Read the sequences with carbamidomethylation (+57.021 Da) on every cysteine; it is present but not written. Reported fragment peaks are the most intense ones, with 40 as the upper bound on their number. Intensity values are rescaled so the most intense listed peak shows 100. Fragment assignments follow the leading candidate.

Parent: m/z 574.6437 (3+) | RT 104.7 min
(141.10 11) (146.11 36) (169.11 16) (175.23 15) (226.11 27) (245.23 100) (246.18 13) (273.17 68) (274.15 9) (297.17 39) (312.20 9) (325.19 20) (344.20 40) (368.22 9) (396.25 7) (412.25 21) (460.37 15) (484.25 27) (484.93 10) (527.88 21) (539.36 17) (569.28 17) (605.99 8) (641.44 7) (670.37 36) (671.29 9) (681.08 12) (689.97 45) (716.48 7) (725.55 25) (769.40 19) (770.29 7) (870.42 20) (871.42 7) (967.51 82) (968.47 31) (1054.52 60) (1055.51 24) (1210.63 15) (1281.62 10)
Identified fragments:
- y1, 175.23
- a2, 245.23
- b2, 273.17
- y2, 312.20
- b3, 344.20
- y13+++, 460.37
- y9++, 527.88
- y4, 539.36
- b6, 569.28
- y11++, 605.99
- y12++, 641.44
- y5, 670.37
- y5 isotope, 671.29
- y13-H2O++, 681.08
- y13++, 689.97
- y14-H2O++, 716.48
- y14++, 725.55
- y6, 769.40
- y6 isotope, 770.29
- y7, 870.42
- y7 isotope, 871.42
- y8, 967.51
- y8 isotope, 968.47
- y9, 1054.52
- y9 isotope, 1055.51
- y11, 1210.63
- y12, 1281.62
Top candidate: [+26.0157]-VFAPAGVSPTVMNLHR
Estimated probability: 0.85
Alternatives: other (0.15)
Modified residues: an acetaldehyde adduct on the N-terminus | Precursor mass error: +0.6 ppm | Share of listed intensity explained: 75% | Cleavages seen: 13 of 15 | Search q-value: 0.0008

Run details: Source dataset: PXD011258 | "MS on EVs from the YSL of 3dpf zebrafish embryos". The sample was prepared from Danio rerio. Experimental condition: material: extracellular vesicles. Digestion enzyme: trypsin. Fragment spectra were generated by HCD and measured on LTQ Orbitrap. MS2 resolution: low (0.5 m/z tolerance).